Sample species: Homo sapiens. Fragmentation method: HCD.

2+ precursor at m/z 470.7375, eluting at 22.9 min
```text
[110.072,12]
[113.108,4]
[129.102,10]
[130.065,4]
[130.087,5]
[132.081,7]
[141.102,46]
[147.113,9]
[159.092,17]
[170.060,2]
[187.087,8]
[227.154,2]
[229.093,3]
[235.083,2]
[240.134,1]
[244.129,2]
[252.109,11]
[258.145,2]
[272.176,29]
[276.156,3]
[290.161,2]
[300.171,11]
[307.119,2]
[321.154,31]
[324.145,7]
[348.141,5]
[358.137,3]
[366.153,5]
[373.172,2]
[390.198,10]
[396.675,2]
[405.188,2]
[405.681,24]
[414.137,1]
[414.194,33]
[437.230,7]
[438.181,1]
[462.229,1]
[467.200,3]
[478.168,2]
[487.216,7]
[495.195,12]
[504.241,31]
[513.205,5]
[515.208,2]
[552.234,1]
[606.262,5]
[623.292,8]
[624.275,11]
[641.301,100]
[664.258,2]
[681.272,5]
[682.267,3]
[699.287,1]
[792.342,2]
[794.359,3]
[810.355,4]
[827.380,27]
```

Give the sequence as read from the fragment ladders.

Neutral precursor mass: 939.460 Da, from m/z 470.7375 at charge 2+.

From a start of water plus a proton (19.018), the y ions read from the C-terminal end:
y1 147.113: +128.095 = K
y2 276.156: +129.043 = E
y3 390.198: +114.042 = N
y4 504.241: +114.043 = N
y5 641.301: +137.060 = H
y6 827.380: +186.079 = W
End of the y ladder to MH+: 113.09 = L/I

The b ions, taken from the N-terminus, build up from a proton (1.007):
b2 300.171: +299.164 = a gap (could be L/I + W, in either order)
b3 437.230: +137.059 = H
b ion 794.359: +357.129 = a gap (residues unknown)
From the last b ion up to MH+ less water: 128.10 = K

The spectrum is assigned to IWHNNEK, calculated mass 939.456 Da. The steps do not tell L from I, so the letters chosen there are not shown by the ladders.

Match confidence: near certain, 99%
Fragment ions: 110.07: imm H, 129.10: y1-H2O, 130.09: y1-NH3, 147.11: y1, 159.09: imm W, 229.09: internal-NN, 252.11: internal-HN, 258.15: y2-H2O, 272.18: a2, 276.16: y2, 300.17: b2, 321.15: y5²⁺, 324.15: internal-WH, 358.14: internal-NNE, 366.15: internal-HNN, 373.17: y3-NH3, 390.20: y3, 405.19: y6-H2O²⁺, 405.68: y6-NH3²⁺, 414.19: y6²⁺, 437.23: b3, 487.22: y4-NH3, 495.20: internal-HNNE, 504.24: y4, 552.23: internal-WHNN, 623.29: y5-H2O, 624.28: y5-NH3, 641.30: y5, 794.36: b6, 810.36: y6-NH3, 827.38: y6